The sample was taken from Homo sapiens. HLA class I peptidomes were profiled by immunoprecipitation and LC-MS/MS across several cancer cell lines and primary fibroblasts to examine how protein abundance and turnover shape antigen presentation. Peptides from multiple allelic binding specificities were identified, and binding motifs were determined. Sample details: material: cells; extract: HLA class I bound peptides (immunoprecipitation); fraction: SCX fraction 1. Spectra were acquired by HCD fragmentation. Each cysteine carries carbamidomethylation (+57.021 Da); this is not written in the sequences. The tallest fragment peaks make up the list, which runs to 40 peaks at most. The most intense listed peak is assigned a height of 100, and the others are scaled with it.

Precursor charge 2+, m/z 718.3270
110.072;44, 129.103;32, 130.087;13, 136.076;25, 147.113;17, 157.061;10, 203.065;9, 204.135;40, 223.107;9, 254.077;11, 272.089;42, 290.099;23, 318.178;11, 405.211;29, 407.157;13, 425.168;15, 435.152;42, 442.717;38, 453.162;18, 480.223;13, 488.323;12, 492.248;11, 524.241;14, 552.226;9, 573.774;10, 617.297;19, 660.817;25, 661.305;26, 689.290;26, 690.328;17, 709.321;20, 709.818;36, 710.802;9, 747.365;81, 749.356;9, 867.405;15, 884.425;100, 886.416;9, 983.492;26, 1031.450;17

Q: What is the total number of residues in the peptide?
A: Length: 14 residues.

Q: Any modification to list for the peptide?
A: Yes. The peptide carries the following: deamidation on N1.

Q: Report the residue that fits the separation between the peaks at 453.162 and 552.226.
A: The spacing comes out at 99.064. That corresponds to valine (V), residue mass 99.068.

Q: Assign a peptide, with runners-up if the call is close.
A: N(deam)SSYVHGGLDSNGK (prob. 99%)

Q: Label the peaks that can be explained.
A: 110.072 imm H | 129.103 y1-H2O | 130.087 y1-NH3 | 136.076 imm Y | 147.113 y1 | 203.065 b2 | 204.135 y2 | 272.089 b3-H2O | 290.099 b3 | 318.178 y3 | 405.211 y4 | 425.168 a4 | 435.152 b4-H2O | 442.717 y9^2+ | 453.162 b4 | 492.248 y10^2+ | 552.226 b5 | 617.297 y12^2+ | 660.817 y13^2+ | 689.290 b6 | 709.321 prec-H2O^2+ | 709.818 prec-NH3^2+ | 747.365 y8 | 867.405 y9-NH3 | 884.425 y9 | 983.492 y10 | 1031.450 b10

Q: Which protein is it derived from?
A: Ras GTPase-activating protein-binding protein 1 (G3BP1, Q13283), residues 37 to 50.

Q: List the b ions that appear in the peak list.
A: b2, b3, b4, b5, b6 and b10.